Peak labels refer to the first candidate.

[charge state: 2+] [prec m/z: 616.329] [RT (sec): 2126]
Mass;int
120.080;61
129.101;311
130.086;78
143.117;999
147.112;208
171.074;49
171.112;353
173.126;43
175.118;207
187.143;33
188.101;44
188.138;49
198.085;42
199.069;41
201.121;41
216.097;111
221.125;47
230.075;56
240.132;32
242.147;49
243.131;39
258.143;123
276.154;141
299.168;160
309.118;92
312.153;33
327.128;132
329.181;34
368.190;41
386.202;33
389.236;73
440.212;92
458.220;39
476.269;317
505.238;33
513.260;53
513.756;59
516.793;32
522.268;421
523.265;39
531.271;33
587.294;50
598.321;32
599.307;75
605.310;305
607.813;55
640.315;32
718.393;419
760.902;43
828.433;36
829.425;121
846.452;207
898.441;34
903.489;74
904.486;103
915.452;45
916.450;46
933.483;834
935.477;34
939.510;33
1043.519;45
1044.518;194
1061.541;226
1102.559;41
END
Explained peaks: 147.112 -> y1, 276.154 -> y2, 389.236 -> y3, 476.269 -> y4, 605.310 -> y5, 718.393 -> y6, 846.452 -> y7, 933.483 -> y8, 1061.541 -> y9, 531.271 -> y9 2+, 171.112 -> b2, 299.168 -> b3, 386.202 -> b4, 129.101 -> y1-H2O, 130.086 -> y1-NH3, 258.143 -> y2-H2O, 587.294 -> y5-H2O, 829.425 -> y7-NH3, 916.450 -> y8-NH3, 1044.518 -> y9-NH3, 522.268 -> y9-H2O 2+, 368.190 -> b4-H2O, 143.117 -> a2, 607.813 -> p-NH3 2+, 173.126 -> int SI-CO, 188.101 -> int QS-CO, 198.085 -> int QS-H2O, 201.121 -> int SI, 216.097 -> int QS, 242.147 -> int LQ, 243.131 -> int LE, 329.181 -> int LQS, 458.220 -> int SQLE
Interpretation: GLQSQLESIEK
Conf.: 99%
Modifications: none
Intensity explained: 78%
Bond coverage: 9 of 10
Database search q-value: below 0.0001
Protein's organism: Caenorhabditis elegans
Precursor neutral mass: 1230.643 Da
Stretches of unproven order: G1-L2

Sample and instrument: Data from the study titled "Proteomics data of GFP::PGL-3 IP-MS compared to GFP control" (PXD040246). The analysed material came from Caenorhabditis elegans. The protein sample was treated with trypsin for digestion. The instrument was Orbitrap Exploris 480, and the fragmentation method was HCD.